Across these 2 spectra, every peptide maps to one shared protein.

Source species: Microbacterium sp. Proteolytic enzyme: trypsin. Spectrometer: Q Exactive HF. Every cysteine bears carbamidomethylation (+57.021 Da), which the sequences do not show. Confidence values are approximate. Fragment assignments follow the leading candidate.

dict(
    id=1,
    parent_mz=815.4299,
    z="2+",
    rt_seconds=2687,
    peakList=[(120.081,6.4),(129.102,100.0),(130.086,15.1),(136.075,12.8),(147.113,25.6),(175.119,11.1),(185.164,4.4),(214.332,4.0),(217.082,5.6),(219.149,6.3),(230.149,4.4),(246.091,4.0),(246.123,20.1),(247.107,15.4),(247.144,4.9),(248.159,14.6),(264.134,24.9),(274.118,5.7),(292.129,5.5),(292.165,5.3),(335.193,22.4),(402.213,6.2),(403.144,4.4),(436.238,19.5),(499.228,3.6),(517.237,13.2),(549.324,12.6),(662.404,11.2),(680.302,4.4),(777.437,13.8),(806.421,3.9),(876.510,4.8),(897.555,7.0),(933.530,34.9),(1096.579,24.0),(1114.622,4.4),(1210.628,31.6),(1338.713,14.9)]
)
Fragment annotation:
147.113: y1 +K
248.159: y2 +T
335.193: y3 +S
436.238: y4 +T
549.324: y5 +L
662.404: y6 +I
777.437: y7 +D
876.510: y8 +V
933.530: y9 +G
1096.579: y10 +Y
1210.628: y11 +N
1338.713: y12 +K
292.129: b2 +QY
129.102: y1-H2O
130.086: y1-NH3
230.149: y2-H2O
274.118: b2-H2O
402.213: b3-H2O
517.237: b4-NH3
680.302: b5-NH3
264.134: a2
806.421: parent-H2O^2
292.165: internal YK
136.075: Y immonium
Top candidate: QYKNYGVDILTSTK
Conf.: confident, 99%

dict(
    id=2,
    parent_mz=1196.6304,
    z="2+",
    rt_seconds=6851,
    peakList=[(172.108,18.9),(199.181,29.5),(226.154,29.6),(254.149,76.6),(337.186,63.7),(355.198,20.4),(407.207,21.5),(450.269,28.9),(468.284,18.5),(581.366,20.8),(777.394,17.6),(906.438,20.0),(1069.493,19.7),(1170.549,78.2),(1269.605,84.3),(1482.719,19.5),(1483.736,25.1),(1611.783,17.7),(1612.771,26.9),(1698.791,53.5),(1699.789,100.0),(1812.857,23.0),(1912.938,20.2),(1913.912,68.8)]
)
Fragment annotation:
407.207: y3 +MTR
777.394: y6 +EQI
906.438: y7 +E
1069.493: y8 +Y
1170.549: y9 +T
1269.605: y10 +V
1482.719: y12 +NV
1611.783: y13 +E
1698.791: y14 +S
1912.938: y16 +TL
581.366: b6
199.181: a2
254.149: internal PGV
355.198: internal PGVT
468.284: internal PGVTL
1699.789: y14 M+1
Top candidate: LLPGVTLSENVVTYEEQIMTR
Conf.: confident, 99%

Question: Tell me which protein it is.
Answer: Dihydrolipoyl dehydrogenase (lpdA, A0ACD4B9U1, Microbacterium maritypicum).

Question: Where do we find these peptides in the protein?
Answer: LLPGVTLSENVVTYEEQIMTR (148-168), QYKNYGVDILTSTK (221-234).

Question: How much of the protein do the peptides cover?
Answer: The peptides cover 35 of the 465 residues, i.e. 8%.